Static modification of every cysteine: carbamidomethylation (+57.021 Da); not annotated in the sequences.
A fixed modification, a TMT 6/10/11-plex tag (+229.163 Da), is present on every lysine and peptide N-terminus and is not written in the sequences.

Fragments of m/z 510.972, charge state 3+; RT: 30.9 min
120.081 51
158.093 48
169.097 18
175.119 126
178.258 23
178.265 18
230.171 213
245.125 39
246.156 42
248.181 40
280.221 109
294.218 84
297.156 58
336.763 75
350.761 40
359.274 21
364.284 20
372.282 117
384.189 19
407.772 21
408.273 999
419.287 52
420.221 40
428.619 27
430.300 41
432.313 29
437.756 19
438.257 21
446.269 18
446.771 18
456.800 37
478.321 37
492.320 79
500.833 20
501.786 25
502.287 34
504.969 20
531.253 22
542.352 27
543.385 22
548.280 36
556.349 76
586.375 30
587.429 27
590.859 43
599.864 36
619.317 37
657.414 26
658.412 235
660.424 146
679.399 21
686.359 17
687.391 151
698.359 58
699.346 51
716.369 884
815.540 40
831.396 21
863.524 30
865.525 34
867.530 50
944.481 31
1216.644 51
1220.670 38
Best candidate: KLDPAQSASR
Match confidence: near certain, 99%
Mods: only the fixed ones | Theoretical neutral mass: 1529.8931 Da | Bonds covered: 8 of 9 | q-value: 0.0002 | Observed mass: 1529.894 Da | Order not fixed by the main ion series: A8-S9
Labelled peaks: 158.093 -> y1-17 | 169.097 -> internal-PA | 175.119 -> y1 | 230.171 -> whole tag | 245.125 -> y2-17 | 294.218 -> b1^2 | 297.156 -> internal-PAQ | 350.761 -> b2^2 | 384.189 -> internal-PAQS | 408.273 -> b3^2 | 420.221 -> y4 | 456.800 -> b4^2 | 492.320 -> b5^2 | 504.969 -> p-18^3 | 531.253 -> y5-17 | 548.280 -> y5 | 556.349 -> b6^2 | 587.429 -> b1 | 590.859 -> b7-18^2 | 599.864 -> b7^2 | 619.317 -> y6 | 698.359 -> y7-18 | 699.346 -> y7-17 | 716.369 -> y7 | 815.540 -> b3 | 831.396 -> y8 | 944.481 -> y9

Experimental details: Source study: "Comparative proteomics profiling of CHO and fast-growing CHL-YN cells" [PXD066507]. Source species: Cricetulus griseus. Recorded for this sample: tmt channels: CHO-K1-IgG cells, CHL-YN-IgG cells, lung tissue (triplicates); fraction: 12. The proteins were cleaved with trypsin. The peptide ions were fragmented by HCD; the mass spectrometer was Orbitrap Fusion Lumos.